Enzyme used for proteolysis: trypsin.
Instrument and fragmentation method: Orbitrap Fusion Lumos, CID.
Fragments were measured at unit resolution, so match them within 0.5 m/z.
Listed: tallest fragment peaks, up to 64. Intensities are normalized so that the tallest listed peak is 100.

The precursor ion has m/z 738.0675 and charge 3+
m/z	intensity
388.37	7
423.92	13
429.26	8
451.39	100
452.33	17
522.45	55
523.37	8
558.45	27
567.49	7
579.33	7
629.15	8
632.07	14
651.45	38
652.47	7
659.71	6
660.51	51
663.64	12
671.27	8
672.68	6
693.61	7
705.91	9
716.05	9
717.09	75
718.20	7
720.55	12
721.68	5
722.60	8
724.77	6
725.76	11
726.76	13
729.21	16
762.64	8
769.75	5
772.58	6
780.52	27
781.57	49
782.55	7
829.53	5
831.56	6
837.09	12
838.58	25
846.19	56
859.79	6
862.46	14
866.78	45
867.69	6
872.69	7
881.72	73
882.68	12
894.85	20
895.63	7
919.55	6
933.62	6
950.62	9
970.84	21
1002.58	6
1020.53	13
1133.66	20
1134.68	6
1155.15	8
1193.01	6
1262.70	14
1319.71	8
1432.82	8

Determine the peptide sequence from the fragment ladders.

Precursor m/z = 738.0675, charge = 3+, neutral mass = 2211.181 Da.

y ions, from the C-terminus, starting at water plus a proton (19.018):
y1 451.39: +432.37 = K(+304.21)
y2 522.45: +71.06 = A
y3 651.45: +129.00 = E
y4 780.52: +129.07 = E
y6 950.62: +170.10 = tentatively A + V, or G + L/I, order unknown
Intact peptide (MH+) less the final y ion: 1261.57 = residues not identified by this step

b series read N-terminus first; origin at a proton (1.007):
b? 862.46: +861.45 = residues not identified by this step
b? 919.55: +57.09 = G
b? 1020.53: +100.98 = T
b? 1133.66: +113.13 = L/I
b? 1262.70: +129.04 = E
b? 1319.71: +57.01 = G
b? 1432.82: +113.11 = L/I

Combined: {861.45}GTLEGLEEAK[+304.2071]. These steps give only the mass of each gap. L stands for leucine or isoleucine, which have the same mass.

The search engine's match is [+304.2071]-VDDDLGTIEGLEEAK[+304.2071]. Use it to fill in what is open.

The gap of 861.45 is [+304.2071]-VDDDL, calculated 861.440.
Calculated mass 2211.177 Da; observed 2211.181 Da.

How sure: 99%
Assignments:
| m/z | ion |
|---|---|
| 451.39 | y1 |
| 522.45 | y2 |
| 651.45 | y3 |
| 780.52 | y4 |
| 950.62 | y6 |
| 862.46 | b5 |
| 919.55 | b6 |
| 1020.53 | b7 |
| 1133.66 | b8 |
| 567.49 | b8²⁺ |
| 1262.70 | b9 |
| 632.07 | b9²⁺ |
| 1319.71 | b10 |
| 660.51 | b10²⁺ |
| 1432.82 | b11 |
| 717.09 | b11²⁺ |
| 781.57 | b12²⁺ |
| 846.19 | b13²⁺ |
| 881.72 | b14²⁺ |
| 933.62 | y6-NH3 |
| 838.58 | y13-H2O²⁺ |
| 1002.58 | b7-H2O |
| 558.45 | b8-H2O²⁺ |
| 772.58 | b12-H2O²⁺ |
| 837.09 | b13-H2O²⁺ |
| 872.69 | b14-H2O²⁺ |
| 452.33 | y1 M+1 |
| 523.37 | y2 M+1 |
| 652.47 | y3 M+1 |
| 1134.68 | b8 M+1 |